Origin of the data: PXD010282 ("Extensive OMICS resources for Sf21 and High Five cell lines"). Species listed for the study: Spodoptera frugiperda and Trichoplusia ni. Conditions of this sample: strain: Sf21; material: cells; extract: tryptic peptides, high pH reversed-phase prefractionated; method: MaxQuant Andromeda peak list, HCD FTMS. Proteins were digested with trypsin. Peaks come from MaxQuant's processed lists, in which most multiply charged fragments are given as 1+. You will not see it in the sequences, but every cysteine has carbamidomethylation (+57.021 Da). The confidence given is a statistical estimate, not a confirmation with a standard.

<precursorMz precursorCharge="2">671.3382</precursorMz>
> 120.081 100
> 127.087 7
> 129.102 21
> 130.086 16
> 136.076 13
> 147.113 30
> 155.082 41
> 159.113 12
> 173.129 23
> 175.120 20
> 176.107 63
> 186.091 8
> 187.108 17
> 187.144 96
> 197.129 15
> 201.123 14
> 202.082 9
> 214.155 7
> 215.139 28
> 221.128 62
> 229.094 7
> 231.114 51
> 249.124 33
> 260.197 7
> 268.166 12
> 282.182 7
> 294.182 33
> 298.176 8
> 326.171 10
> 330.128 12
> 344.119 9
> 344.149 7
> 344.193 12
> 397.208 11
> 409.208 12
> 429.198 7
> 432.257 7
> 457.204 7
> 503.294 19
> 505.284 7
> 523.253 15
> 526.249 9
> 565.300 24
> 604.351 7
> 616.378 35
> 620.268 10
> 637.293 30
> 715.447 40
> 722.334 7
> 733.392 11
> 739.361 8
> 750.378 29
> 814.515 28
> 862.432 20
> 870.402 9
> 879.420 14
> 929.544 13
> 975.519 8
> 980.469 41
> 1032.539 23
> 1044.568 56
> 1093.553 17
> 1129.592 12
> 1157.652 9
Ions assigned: immonium F 120.081, y1-H2O 129.102, y1-NH3 130.086, y1 147.113, a2 221.128, b2-H2O 231.114, b2 249.124, y2 294.182, int NND 344.119, b3-H2O 344.193, y3 409.208, int INND 457.204, y4 523.253, y5-NH3 620.268, y5 637.293, y6 750.378, y7 879.420, y8 980.469, y9 1093.553
ID: FTLTEINNDFK [99%]
Modified residues: none
Calculated mass: 1340.6612 Da
Mass error: +0.5 ppm
Bond coverage: 9 of 10
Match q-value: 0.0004
Taxon: Spodoptera frugiperda
Specificity: one end was not made by the enzyme